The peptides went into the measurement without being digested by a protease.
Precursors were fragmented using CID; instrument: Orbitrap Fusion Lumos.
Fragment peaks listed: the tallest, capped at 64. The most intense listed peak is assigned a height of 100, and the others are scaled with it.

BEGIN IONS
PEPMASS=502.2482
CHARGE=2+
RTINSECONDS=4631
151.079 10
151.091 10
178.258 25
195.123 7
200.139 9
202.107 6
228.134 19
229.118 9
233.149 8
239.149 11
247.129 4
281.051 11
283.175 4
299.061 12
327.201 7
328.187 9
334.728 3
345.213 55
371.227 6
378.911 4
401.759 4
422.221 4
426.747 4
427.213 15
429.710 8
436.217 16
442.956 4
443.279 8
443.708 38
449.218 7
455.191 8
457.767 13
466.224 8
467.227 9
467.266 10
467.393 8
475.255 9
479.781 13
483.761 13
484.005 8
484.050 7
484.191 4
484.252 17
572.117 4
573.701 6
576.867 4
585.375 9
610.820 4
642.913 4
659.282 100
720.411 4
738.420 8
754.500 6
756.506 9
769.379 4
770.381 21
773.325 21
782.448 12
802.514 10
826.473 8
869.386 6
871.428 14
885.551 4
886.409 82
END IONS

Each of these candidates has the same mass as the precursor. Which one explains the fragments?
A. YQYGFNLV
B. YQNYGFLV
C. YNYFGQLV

The peptide is YQYGFNLV (A). Matched b and y ions stand at 5 for A, 2 for B and 2 for C.

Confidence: 0.95
Assignments:
y3-18 327.201
y3-17 328.187
y3 345.213
b3 455.191
y4-17 475.255
b5 659.282
b6 773.325
b7-17 869.386
b7 886.409